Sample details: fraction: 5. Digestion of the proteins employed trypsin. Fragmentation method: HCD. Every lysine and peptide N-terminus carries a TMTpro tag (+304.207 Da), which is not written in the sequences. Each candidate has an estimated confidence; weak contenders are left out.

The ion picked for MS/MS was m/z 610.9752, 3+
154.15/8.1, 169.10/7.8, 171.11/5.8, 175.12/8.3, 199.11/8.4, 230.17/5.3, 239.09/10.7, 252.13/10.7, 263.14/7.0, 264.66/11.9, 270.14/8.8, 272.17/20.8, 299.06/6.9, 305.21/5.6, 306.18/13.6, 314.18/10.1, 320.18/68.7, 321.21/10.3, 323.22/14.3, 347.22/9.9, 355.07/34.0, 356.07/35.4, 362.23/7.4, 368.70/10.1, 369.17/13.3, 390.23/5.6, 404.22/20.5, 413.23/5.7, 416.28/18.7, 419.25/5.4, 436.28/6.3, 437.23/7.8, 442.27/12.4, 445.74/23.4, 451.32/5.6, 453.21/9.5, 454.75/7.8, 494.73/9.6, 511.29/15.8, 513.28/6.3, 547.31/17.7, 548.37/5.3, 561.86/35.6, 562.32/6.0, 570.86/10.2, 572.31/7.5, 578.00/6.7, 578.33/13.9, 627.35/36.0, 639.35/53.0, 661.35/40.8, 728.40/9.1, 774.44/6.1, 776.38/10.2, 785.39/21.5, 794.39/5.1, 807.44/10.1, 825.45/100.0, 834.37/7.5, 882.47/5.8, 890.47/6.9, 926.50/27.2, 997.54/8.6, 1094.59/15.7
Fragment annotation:
- y1 +R, 175.12
- y5, 627.35
- y5^2, 314.18
- y6 +T, 728.40
- y7 +P, 825.45
- y7^2, 413.23
- y8 +T, 926.50
- y9 +A, 997.54
- y10 +P, 1094.59
- b1 +H, 442.27
- b3^2 +S(+79.97)Q, 369.17
- b4 +P, 834.37
- b5^2 +A, 453.21
- y4-NH3, 513.28
- b2-H3PO4, 511.29
- b3-H3PO4, 639.35
- b3-H3PO4^2, 320.18
- b4-H3PO4^2, 368.70
- b5-H3PO4, 807.44
- b5-H3PO4^2, 404.22
- b6-H3PO4^2, 454.75
- b6-H2O^2, 494.73
- PA internal, 169.10
- TP-CO internal, 171.11
- TP internal, 199.11
- PAT-H2O internal, 252.13
- PAT internal, 270.14
- whole tag, 305.21
Call: HS(+79.97)QPATPTPLQNR
Certainty: very high, 98%
Chemical formula: C69[13C]7H125N22[15N]2O26P
Theoretical neutral mass: 1829.9110 Da
Precursor mass error: -3.9 ppm
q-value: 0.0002
Observed mass: 1829.904 Da